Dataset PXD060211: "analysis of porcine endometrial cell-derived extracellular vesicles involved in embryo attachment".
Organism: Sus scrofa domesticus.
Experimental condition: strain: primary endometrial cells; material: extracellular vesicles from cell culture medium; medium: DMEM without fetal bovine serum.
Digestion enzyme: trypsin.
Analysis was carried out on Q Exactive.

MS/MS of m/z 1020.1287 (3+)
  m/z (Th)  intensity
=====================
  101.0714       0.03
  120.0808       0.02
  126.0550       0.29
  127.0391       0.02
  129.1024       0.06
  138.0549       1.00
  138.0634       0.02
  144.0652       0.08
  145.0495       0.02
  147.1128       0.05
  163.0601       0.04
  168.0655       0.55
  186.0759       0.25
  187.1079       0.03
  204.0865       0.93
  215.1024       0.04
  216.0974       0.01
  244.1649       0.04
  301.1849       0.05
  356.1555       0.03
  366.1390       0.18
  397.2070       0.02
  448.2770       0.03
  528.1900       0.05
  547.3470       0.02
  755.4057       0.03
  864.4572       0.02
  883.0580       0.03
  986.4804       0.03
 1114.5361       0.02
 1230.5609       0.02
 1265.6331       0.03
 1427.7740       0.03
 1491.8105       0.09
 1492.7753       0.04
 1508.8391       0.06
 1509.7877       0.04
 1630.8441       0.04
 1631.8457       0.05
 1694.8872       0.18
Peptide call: DVLSVM(ox)AVNVSTLK carrying about 1566 Da of N-glycan of unsettled composition, taking the precursor as the M+1 isotope peak [very likely]
Neutral mass: 3057.364 Da
Fragment assignments: 129.10 -> y(1)-H2O, 138.05 -> oxonium HexNAc fragment, 144.07 -> oxonium HexNAc fragment, 147.11 -> y(1), 168.07 -> oxonium HexNAc-2H2O, 186.08 -> oxonium HexNAc-H2O, 187.11 -> a(2), 204.09 -> oxonium HexNAc, 215.10 -> b(2), 366.14 -> oxonium HexHexNAc, 397.21 -> b(4)-H2O, 448.28 -> y(4), 528.19 -> oxonium Hex2HexNAc, 547.35 -> y(5), 1114.54 -> b(11)-NH3, 1491.81 -> Y0, 1694.89 -> Y1